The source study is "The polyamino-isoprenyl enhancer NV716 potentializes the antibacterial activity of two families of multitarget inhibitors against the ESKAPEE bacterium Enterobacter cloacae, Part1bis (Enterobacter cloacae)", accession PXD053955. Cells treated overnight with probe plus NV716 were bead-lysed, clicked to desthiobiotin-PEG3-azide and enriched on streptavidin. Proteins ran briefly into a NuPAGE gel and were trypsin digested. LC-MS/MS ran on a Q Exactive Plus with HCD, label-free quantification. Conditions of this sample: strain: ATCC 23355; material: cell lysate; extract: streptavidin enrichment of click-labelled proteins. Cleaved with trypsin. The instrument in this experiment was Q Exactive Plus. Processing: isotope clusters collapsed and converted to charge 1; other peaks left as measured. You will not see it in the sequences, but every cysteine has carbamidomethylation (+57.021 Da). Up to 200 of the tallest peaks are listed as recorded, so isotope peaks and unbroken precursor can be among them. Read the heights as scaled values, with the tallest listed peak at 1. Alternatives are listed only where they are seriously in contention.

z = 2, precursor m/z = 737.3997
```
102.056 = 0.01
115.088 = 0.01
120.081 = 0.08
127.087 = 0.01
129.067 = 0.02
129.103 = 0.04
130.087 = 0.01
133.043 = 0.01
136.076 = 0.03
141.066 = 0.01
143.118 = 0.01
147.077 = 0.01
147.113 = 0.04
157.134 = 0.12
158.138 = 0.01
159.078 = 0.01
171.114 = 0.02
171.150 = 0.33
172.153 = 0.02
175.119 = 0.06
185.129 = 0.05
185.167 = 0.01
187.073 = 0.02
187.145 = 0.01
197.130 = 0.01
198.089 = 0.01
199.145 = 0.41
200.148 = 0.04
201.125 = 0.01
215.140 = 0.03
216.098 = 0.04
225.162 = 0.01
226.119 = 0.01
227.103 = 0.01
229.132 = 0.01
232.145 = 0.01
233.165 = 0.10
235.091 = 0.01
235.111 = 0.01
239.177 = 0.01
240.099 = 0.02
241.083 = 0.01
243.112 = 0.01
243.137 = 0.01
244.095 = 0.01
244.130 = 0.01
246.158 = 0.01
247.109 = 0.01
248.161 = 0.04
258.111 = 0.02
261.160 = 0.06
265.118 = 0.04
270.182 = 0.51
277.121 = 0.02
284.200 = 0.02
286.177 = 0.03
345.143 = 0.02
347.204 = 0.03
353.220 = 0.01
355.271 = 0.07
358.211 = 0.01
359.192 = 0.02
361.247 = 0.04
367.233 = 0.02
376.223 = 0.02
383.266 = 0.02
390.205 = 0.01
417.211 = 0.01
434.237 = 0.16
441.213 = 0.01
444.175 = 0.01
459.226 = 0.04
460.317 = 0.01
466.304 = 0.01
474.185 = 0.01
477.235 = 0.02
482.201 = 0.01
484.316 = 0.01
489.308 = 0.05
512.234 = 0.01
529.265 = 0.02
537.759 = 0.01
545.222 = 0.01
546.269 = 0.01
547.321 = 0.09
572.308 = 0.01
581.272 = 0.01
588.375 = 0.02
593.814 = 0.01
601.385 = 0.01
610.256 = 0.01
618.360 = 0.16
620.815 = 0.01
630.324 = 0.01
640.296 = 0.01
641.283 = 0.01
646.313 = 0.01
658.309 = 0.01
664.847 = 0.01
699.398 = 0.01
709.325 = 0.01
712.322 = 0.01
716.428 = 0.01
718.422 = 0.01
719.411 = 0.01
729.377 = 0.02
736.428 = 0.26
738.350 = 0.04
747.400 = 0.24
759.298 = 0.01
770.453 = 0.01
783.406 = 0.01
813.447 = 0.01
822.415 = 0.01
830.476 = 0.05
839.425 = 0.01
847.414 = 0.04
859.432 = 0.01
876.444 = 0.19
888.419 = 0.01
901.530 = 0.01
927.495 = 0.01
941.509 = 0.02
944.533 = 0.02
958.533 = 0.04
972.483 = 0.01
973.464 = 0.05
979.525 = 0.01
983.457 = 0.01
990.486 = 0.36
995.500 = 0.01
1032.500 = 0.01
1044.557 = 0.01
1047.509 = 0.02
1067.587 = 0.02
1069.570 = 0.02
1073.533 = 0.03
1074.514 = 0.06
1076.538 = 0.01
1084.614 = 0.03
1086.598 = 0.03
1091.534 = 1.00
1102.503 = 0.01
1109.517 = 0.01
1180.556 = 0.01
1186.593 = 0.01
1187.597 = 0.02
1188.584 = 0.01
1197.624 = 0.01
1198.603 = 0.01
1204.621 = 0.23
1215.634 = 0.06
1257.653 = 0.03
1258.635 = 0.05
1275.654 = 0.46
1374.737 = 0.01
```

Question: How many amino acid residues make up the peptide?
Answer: It has 14 residues.

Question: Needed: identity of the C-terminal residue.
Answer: It is arginine (R).

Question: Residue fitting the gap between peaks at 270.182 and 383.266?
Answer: For a gap of 113.084, the match is leucine or isoleucine (L/I), with residue mass 113.084.

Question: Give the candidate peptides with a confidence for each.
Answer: VVAITNEEAISTAR
Estimated probability: 99%

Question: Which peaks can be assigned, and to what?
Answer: 1091.534 y10 | 270.182 b3 | 1275.654 y12 | 199.145 b2 | 990.486 y9 | 171.150 a2 | 747.400 y7 | 1204.621 y11 | 876.444 y8 | 434.237 y4 | 618.360 y6 | 157.134 int AI-CO | 547.321 y5 | 355.271 a4 | 175.119 y1 | 1074.514 y10-NH3 | 185.129 int AI | 1258.635 y12-NH3 | 973.464 y9-NH3 | 200.148 b2 iso1 | 216.098 int TN | 347.204 y3 | 286.177 int AIT | 1073.533 y10-H2O | 1257.653 y12-H2O | 215.140 int IT | 171.114 int VA | 383.266 b4 | 172.153 a2 iso1 | 345.143 int TNE | 284.200 int VAI | 1187.597 y11-NH3 | 246.158 y2 | 201.125 int IS | 972.483 y9-H2O | 187.145 int IT-CO | 466.304 b5-H2O | 417.211 y4-NH3 | 546.269 y10^2 | 143.118 int VA-CO | 593.814 y11-H2O^2 | 102.056 imm E | 444.175 int NEEA | 197.130 int IT-H2O | 244.095 int NE | 537.759 y10-NH3^2 | 484.316 b5 | 474.185 int TNEE | 158.138 int AI-CO iso1 | 1374.737 y13 | 198.089 int TN-H2O | 229.132 y2-NH3

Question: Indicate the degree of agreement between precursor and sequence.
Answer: Computed m/z 737.3990, giving +0.9 ppm error.

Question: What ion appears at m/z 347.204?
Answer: It is y3 at m/z 347.204: the last 3 residues (TAR), charge 1+.